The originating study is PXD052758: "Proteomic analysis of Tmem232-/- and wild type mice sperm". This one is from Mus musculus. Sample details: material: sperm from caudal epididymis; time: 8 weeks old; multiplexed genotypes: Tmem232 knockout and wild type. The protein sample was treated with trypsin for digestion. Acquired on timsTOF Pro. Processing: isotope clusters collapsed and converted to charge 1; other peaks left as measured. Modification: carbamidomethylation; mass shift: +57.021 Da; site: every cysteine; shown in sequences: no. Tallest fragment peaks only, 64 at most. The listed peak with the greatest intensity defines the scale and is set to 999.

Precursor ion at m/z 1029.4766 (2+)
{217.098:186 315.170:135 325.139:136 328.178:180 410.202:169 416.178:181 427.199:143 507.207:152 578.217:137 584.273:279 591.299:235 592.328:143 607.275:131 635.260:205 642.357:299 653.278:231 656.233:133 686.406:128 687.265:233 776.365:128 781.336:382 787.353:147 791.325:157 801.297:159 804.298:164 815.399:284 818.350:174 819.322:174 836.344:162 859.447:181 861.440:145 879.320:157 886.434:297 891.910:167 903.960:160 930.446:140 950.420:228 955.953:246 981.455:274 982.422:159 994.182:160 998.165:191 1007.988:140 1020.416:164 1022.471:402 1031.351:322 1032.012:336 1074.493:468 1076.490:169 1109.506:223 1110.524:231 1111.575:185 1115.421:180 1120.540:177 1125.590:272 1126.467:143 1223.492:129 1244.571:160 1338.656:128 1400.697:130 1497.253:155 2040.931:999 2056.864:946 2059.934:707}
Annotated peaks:
| m/z | ion |
|---|---|
| 653.278 | y(5) |
| 781.336 | y(6) +Q |
| 981.455 | y(8) +SI |
| 1109.506 | y(9) +Q |
| 776.365 | y(13) 2+ |
| 507.207 | b(4) |
| 836.344 | b(7) +TNN |
| 635.260 | y(5)-H2O |
| 819.322 | b(7)-NH3 |
First choice: FETETNNIQSIQDEFDK
Posterior probability: 90%
Competing matches: none in contention
Mods: none; Elemental formula: C88H132N22O35; Precursor mass error: +7.8 ppm; Matched intensity: 13%; From protein: Adenylate kinase 9 (Ak9, G3UYQ4); Protein positions: 1254-1270; Organism: Mus musculus; Neutral mass: 2056.939 Da; Order taken from the database: F1-E4, T5-N7, S10-I11, D13-K17